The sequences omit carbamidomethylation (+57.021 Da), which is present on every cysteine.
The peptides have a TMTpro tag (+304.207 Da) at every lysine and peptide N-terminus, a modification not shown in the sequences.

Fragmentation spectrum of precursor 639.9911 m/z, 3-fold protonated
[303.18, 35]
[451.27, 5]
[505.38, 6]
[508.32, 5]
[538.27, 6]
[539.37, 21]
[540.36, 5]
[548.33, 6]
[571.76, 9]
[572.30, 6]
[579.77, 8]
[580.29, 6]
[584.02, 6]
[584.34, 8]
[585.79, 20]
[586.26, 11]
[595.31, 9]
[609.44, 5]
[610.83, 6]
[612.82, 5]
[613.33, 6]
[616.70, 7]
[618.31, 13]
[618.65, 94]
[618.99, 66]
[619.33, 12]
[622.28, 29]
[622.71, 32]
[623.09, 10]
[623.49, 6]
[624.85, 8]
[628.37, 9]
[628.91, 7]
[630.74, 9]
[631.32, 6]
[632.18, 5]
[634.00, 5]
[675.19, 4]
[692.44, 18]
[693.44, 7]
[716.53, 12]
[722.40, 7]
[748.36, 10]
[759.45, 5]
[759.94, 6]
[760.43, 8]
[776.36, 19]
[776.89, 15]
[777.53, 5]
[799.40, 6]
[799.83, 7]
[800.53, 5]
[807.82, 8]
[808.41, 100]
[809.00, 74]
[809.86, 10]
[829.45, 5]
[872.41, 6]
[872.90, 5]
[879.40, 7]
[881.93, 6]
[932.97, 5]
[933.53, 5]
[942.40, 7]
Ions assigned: 303.18 (y2 +QR); 748.36 (y6); 942.40 (y8 +GH); 505.38 (b2 +VT); 716.53 (b4 +PN); 829.45 (b5 +L); 585.79 (b8^2 +M(ox)GH); 722.40 (b10^2 +LC); 808.41 (b12^2 +GN(deam)); 872.41 (b13^2 +Q); 618.31 (y5-17); 584.34 (b3-18)
Putative IDs:
#1 VTPNLM(ox)GHLCGN(deam)QR (confidence 98%)
PTMs: oxidation on M6 and deamidation on N12
Precursor mass error: -0.3 ppm
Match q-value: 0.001
Measured neutral mass: 1916.951 Da
Order taken from the database: V1-T2, P3-N4, G7-H8, L9-C10, G11-N12

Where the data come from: In terms of species, the sample is from Macaca mulatta. Experimental condition: run type: fraction series; material: seminal fluid; mixed conditions: pre-THC, moderate THC, heavy THC and post-discontinuation samples plus pooled reference. Digested with trypsin. Note that the instrument was Orbitrap Fusion. Fragment m/z values are accurate only to about 0.5.